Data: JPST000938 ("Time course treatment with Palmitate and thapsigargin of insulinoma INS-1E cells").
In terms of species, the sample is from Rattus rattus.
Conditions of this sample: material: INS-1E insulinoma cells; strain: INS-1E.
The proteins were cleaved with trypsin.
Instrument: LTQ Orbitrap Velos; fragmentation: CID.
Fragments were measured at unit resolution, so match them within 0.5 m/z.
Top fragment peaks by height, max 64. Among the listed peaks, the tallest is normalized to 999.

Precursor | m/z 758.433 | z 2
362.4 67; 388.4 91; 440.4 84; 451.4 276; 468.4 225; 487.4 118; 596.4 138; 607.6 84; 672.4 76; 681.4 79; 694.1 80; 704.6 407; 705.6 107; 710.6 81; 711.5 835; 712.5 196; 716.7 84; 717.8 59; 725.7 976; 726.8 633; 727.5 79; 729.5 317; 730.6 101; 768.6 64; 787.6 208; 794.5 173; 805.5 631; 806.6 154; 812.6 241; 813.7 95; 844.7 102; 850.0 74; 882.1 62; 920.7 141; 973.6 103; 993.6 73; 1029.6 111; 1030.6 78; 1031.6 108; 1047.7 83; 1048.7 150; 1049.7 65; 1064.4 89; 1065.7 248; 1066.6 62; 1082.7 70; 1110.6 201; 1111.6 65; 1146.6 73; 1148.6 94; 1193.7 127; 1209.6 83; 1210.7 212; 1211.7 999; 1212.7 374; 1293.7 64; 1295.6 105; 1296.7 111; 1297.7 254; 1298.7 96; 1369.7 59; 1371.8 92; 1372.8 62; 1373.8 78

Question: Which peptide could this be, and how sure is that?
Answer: (+304.21)-YQDTPGVK(+304.21)
Confidence: 0.99

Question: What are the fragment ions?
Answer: y1 at 451.4 | y3 at 607.6 | y4 at 704.6 | y5 at 805.5 | y6 at 920.7 | y7 at 1048.7 | b1 at 468.4 | b2 at 596.4 | b3 at 711.5 | b4 at 812.6 | b7 at 1065.7 | y5-H2O at 787.6 | y7-NH3 at 1031.6 | b4-H2O at 794.5 | b7-H2O at 1047.7 | a1 at 440.4 | y4 M+1 at 705.6 | b3 M+1 at 712.5 | y5 M+1 at 806.6 | b4 M+1 at 813.7 | y7 M+1 at 1049.7 | b7 M+1 at 1066.6

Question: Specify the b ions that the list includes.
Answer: b1, b2, b3, b4 and b7.

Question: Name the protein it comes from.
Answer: ATP-citrate synthase (Acly, P16638, Rattus norvegicus), residues 703 to 710.

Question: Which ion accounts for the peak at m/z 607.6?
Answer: That peak, m/z 607.6, is y3: the last 3 residues (GVK), charge 1+.

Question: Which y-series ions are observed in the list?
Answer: y1, y3, y4, y5, y6 and y7.